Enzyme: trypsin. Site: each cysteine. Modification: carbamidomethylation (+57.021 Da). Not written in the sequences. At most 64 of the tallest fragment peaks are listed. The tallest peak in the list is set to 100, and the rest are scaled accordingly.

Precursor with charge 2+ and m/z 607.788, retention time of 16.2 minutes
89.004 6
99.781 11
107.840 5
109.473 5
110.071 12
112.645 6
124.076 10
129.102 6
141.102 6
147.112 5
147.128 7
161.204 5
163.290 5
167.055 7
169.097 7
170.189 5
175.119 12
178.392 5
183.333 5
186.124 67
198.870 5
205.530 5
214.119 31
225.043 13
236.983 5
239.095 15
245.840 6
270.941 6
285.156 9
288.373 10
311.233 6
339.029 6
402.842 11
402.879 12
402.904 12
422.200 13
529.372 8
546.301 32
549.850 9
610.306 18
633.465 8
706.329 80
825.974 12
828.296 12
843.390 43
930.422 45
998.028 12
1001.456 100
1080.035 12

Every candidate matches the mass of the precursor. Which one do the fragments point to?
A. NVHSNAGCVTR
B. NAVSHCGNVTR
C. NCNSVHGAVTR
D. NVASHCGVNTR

Option D. Matched b and y ion counts: 3 for A, 7 for B, 1 for C and 9 for D.

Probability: 99%
What each peak is: 110.071 -> imm. H; 175.119 -> y1; 186.124 -> a2; 214.119 -> b2; 285.156 -> b3; 422.200 -> y7 2+; 546.301 -> y5; 706.329 -> y6; 843.390 -> y7; 930.422 -> y8; 1001.456 -> y9